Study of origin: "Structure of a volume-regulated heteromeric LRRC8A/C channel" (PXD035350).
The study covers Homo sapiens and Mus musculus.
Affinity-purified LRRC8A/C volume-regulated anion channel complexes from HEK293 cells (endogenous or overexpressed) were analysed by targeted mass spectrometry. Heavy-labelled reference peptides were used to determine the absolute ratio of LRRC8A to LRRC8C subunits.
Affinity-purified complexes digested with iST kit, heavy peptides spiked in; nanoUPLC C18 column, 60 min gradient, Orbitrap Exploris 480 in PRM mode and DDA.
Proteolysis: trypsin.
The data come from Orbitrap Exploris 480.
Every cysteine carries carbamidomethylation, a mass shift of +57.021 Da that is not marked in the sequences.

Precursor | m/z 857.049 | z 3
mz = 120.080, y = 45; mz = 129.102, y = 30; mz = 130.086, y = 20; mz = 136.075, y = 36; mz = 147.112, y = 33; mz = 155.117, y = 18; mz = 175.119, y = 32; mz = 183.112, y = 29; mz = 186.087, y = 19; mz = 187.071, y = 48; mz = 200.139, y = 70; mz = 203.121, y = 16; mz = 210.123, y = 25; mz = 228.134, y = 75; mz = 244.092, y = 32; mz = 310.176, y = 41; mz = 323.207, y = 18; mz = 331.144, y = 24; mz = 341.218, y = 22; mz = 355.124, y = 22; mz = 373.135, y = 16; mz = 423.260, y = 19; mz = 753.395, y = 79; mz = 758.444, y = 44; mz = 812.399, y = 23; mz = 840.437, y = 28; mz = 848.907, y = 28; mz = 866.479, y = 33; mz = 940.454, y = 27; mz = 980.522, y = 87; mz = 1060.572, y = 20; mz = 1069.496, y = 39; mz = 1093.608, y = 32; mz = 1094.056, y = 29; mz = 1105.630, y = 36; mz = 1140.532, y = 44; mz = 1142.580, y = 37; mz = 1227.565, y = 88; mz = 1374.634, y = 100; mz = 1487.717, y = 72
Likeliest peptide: EGGEESGGENETDGQINLGCLLYK
Reliability: 0.90
Modified residues: only the fixed ones; Formula: C105H165N29O44S; Share of listed intensity explained: 39%; Protein match: Intraflagellar transport protein 70B (IFT70B, Q8N4P2); Observed mass: 2568.125 Da; Order taken from the database: E1-G2, E5-N10, E11-Q15, G19-L21
Fragment assignments:
y8 980.522
y6 753.395
b2 187.071
y2 310.176
immonium Y 136.075
y1 147.112
y7 866.479
b3 244.092
y9 1093.608
y1-H2O 129.102
internal-LGC 331.144
y14²⁺ 812.399
internal-INL 341.218
b4-H2O 355.124
y1-NH3 130.086
y3 423.260
b4 373.135